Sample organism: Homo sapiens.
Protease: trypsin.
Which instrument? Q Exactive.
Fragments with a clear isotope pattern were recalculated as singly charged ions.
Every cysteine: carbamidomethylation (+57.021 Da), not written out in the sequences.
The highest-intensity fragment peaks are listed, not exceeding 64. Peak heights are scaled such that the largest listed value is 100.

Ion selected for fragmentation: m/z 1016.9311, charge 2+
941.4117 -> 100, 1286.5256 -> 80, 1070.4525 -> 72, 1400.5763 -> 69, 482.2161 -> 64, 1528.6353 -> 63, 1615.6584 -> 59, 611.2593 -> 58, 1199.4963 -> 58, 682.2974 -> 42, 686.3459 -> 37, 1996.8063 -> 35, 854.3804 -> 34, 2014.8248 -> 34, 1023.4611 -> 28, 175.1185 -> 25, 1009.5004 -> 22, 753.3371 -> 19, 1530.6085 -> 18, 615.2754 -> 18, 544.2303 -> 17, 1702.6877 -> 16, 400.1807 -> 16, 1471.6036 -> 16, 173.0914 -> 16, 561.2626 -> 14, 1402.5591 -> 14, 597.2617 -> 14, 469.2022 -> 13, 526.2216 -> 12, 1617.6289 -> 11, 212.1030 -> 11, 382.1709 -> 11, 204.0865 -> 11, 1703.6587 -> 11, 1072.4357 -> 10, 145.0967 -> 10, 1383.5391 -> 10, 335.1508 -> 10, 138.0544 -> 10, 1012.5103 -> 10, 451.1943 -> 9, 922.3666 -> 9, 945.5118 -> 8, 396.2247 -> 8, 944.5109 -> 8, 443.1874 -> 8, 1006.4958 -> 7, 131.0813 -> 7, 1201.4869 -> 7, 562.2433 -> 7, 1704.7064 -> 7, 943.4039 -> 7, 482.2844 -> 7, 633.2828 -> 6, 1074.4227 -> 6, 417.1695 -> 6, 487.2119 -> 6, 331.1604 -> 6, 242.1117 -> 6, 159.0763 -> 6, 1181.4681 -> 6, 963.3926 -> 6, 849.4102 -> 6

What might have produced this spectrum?
ATGTSSGANSEESTAAEFCR
Certainty: 99%
Also possible: none in contention

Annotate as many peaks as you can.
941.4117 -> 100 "y8", 1286.5256 -> 80 "y11", 1070.4525 -> 72 "y9", 1400.5763 -> 69 "y12", 482.2161 -> 64 "y3", 1528.6353 -> 63 "y14", 1615.6584 -> 59 "y15", 611.2593 -> 58 "y4", 1199.4963 -> 58 "y10", 682.2974 -> 42 "y5", 686.3459 -> 37 "unassigned", 1996.8063 -> 35 "unassigned", 854.3804 -> 34 "y7", 2014.8248 -> 34 "unassigned", 1023.4611 -> 28 "unassigned", 175.1185 -> 25 "y1", 1009.5004 -> 22 "unassigned", 753.3371 -> 19 "y6", 1530.6085 -> 18 "unassigned", 615.2754 -> 18 "b8-H2O", 544.2303 -> 17 "b7-H2O", 1702.6877 -> 16 "y16", 400.1807 -> 16 "b5-H2O", 1471.6036 -> 16 "y13", 173.0914 -> 16 "b2", 561.2626 -> 14 "unassigned", 1402.5591 -> 14 "unassigned", 597.2617 -> 14 "unassigned", 469.2022 -> 13 "unassigned", 526.2216 -> 12 "unassigned", 1617.6289 -> 11 "unassigned", 212.1030 -> 11 "b3-H2O", 382.1709 -> 11 "unassigned", 204.0865 -> 11 "unassigned", 1703.6587 -> 11 "unassigned", 1072.4357 -> 10 "unassigned", 145.0967 -> 10 "a2", 1383.5391 -> 10 "y12-NH3", 335.1508 -> 10 "y2", 138.0544 -> 10 "unassigned", 1012.5103 -> 10 "unassigned", 451.1943 -> 9 "unassigned", 922.3666 -> 9 "y18-NH3²⁺", 945.5118 -> 8 "unassigned", 396.2247 -> 8 "unassigned", 944.5109 -> 8 "unassigned", 443.1874 -> 8 "unassigned", 1006.4958 -> 7 "unassigned", 131.0813 -> 7 "TG-CO internal", 1201.4869 -> 7 "unassigned", 562.2433 -> 7 "b7", 1704.7064 -> 7 "unassigned", 943.4039 -> 7 "unassigned", 482.2844 -> 7 "unassigned", 633.2828 -> 6 "b8", 1074.4227 -> 6 "b12-H2O", 417.1695 -> 6 "unassigned", 487.2119 -> 6 "b6-H2O", 331.1604 -> 6 "b4", 242.1117 -> 6 "unassigned", 159.0763 -> 6 "TG internal", 1181.4681 -> 6 "unassigned", 963.3926 -> 6 "b11", 849.4102 -> 6 "unassigned"